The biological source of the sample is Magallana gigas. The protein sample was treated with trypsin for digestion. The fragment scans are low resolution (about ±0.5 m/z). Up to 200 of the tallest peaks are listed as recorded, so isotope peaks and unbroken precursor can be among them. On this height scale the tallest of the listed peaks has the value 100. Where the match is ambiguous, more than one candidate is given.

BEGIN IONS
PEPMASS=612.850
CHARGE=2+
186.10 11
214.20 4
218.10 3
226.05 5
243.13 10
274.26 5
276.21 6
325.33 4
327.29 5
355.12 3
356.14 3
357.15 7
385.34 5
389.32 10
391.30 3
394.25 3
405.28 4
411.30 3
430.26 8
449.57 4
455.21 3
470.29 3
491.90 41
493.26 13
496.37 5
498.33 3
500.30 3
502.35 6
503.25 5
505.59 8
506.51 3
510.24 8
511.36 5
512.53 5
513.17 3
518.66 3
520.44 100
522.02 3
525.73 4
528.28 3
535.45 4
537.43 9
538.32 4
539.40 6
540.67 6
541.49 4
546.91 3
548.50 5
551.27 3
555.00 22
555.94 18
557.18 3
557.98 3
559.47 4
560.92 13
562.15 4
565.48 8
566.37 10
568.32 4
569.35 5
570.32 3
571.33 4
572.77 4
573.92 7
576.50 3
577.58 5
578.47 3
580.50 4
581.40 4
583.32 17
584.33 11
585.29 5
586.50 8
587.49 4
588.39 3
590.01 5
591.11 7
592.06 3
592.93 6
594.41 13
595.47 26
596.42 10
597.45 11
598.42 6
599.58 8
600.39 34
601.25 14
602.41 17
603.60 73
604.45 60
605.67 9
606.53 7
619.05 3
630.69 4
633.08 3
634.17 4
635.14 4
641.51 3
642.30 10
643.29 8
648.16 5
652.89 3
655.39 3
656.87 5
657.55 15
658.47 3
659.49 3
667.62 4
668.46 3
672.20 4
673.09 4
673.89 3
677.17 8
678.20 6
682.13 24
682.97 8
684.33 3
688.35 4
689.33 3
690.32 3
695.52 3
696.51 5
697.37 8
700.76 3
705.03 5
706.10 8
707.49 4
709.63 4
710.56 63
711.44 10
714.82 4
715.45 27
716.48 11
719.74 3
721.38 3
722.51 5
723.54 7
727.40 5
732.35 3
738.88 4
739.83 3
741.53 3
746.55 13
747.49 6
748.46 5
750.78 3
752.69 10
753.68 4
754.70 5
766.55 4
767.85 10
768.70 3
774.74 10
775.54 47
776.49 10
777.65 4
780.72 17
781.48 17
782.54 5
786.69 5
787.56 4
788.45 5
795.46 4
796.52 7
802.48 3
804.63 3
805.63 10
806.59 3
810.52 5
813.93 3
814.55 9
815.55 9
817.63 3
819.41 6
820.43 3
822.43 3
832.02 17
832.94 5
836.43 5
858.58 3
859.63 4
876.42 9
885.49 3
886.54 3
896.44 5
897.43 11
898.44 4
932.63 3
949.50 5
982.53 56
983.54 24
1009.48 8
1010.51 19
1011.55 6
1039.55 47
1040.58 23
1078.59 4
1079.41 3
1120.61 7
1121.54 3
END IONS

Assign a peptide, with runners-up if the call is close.
- NAGPAVNVIIEK [confident]

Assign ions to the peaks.
186.10 b2; 226.05 b3-NH3; 243.13 b3; 389.32 y3; 491.90 y9 2+; 493.26 b6-NH3; 502.35 y4; 510.24 b6; 520.44 y10 2+; 583.32 y5-H2O; 603.60 precursor-H2O 2+; 697.37 y6-H2O; 715.45 y6; 716.48 y6 isotope; 814.55 y7; 836.43 b9; 885.49 y8; 949.50 b10; 982.53 y9; 983.54 y9 isotope; 1039.55 y10; 1040.58 y10 isotope; 1078.59 b11; 1079.41 b11 isotope

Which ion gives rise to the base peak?
The peak at m/z 520.44 is y10 2+: the last 10 residues (GPAVNVIIEK), charge 2+.

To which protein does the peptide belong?
RING-type E3 ubiquitin transferase (CGI_10006635, K1QZS0), residues 690 to 701; the same sequence is also encoded elsewhere (other genes: 4).